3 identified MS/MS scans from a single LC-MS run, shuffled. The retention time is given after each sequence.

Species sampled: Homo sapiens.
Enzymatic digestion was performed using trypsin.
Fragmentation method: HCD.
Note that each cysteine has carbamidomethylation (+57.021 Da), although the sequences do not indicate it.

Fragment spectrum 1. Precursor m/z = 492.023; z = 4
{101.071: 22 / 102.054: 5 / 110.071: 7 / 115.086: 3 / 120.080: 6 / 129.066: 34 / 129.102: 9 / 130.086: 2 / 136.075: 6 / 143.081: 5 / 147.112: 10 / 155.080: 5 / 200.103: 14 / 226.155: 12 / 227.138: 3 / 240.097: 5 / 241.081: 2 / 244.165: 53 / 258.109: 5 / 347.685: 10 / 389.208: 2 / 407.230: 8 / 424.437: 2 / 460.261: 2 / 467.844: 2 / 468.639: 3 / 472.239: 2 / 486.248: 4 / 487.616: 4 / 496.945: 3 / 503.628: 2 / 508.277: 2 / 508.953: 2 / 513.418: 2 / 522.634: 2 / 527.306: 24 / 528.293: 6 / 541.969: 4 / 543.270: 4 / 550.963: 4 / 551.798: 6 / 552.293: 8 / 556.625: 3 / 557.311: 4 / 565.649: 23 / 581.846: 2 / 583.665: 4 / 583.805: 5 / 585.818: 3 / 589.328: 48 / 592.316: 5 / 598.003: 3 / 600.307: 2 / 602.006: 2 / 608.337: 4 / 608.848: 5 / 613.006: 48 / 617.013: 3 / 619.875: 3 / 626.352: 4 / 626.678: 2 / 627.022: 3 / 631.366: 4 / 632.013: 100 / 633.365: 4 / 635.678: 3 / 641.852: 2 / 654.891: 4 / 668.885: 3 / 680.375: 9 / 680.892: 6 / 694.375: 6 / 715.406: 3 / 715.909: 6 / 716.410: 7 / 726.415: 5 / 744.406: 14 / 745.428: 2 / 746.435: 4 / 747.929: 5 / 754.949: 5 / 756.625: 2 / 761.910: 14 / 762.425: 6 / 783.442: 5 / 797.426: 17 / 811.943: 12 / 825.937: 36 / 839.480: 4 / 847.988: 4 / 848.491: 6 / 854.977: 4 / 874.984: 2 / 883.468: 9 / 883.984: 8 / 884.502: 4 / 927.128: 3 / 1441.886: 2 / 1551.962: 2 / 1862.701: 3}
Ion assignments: 147.112 -> y1 | 244.165 -> y2 | 407.230 -> y3 | 503.628 -> y12 3+ | 527.306 -> y13 3+ | 565.649 -> y14 3+ | 589.328 -> y15 3+ | 613.006 -> y16 3+ | 632.013 -> y17 3+ | 129.066 -> b2 | 200.103 -> b3 | 715.406 -> b14 2+ | 129.102 -> y1-H2O | 130.086 -> y1-NH3 | 226.155 -> y2-H2O | 227.138 -> y2-NH3 | 101.071 -> a2 | 115.086 -> AA-CO internal | 143.081 -> AA internal | 258.109 -> AAD internal | 102.054 -> imm. E | 110.071 -> imm. H | 136.075 -> imm. Y | 715.909 -> b14 2+ 13C | 716.410 -> b14 2+ 13C2
Shortlist: {"AGAADAPLRLRSIHEYPK": "99%"}
Retention time: 28.1 min

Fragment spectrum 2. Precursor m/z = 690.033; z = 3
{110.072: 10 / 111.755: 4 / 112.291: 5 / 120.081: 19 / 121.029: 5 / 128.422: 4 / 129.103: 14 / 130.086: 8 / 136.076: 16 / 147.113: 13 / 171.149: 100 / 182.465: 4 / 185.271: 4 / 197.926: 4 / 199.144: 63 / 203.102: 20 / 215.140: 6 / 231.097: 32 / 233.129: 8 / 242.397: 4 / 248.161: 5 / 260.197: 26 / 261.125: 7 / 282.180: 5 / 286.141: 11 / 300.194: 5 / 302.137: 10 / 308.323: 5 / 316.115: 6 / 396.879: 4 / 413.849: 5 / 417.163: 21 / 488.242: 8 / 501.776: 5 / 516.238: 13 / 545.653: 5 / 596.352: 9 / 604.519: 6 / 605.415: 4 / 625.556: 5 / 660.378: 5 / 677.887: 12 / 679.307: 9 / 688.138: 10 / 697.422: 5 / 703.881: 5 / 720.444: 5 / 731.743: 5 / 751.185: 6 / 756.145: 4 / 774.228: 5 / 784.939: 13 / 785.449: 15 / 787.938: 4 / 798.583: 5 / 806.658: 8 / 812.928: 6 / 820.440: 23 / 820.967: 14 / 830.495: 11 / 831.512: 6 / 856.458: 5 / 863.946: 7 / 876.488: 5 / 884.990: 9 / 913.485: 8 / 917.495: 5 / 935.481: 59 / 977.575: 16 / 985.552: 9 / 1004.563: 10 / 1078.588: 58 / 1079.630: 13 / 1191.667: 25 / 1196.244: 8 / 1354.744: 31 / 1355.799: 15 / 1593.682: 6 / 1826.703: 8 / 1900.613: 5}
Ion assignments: 147.113 -> y1 | 260.197 -> y2 | 1078.588 -> y9 | 1191.667 -> y10 | 1354.744 -> y11 | 820.440 -> y14 2+ | 935.481 -> y16 2+ | 199.144 -> b2 | 300.194 -> b3 | 129.103 -> y1-H2O | 130.086 -> y1-NH3 | 282.180 -> b3-H2O | 171.149 -> a2 | 203.102 -> TE-CO internal | 215.140 -> IT internal | 231.097 -> TE internal | 286.141 -> ADV internal | 302.137 -> TEA internal | 316.115 -> EAD internal | 417.163 -> TEAD internal | 120.081 -> imm. F | 136.076 -> imm. Y
Shortlist: {"VVTEADVYITFGIREDLK": "99%"}
Retention time: 59.5 min

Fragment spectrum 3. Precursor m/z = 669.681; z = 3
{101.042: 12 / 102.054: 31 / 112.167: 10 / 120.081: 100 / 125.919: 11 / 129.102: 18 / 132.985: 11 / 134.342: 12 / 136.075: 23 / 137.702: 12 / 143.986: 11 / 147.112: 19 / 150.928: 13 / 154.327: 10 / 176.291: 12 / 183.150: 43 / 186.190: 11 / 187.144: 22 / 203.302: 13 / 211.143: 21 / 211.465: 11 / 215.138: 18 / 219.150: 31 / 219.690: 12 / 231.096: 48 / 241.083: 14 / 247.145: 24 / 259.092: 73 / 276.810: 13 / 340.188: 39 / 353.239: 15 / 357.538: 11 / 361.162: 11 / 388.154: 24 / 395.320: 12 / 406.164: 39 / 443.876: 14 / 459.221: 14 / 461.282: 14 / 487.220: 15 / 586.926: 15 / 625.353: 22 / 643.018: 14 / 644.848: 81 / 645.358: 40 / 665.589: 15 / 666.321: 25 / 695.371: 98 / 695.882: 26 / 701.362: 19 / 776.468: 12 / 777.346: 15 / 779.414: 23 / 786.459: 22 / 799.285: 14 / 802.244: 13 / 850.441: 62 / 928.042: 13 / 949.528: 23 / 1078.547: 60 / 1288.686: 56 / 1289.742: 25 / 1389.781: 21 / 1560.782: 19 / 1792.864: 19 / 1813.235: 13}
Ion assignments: 147.112 -> y1 | 666.321 -> y5 | 850.441 -> y7 | 1078.547 -> y9 | 1288.686 -> y11 | 644.848 -> y11 2+ | 695.371 -> y12 2+ | 259.092 -> b2 | 406.164 -> b3 | 129.102 -> y1-H2O | 241.083 -> b2-H2O | 388.154 -> b3-H2O | 487.220 -> b4-H2O | 701.362 -> b6-H2O | 102.054 -> a1 | 231.096 -> a2 | 183.150 -> PI-CO internal | 187.144 -> LT-CO internal | 211.143 -> PI internal | 215.138 -> LT internal | 219.150 -> FV-CO internal | 247.145 -> FV internal | 340.188 -> PIE internal | 120.081 -> imm. F
Shortlist: {"EEFVLTPIEVAIEDM[+15.9949]KK": "99%"}
Retention time: 53.7 min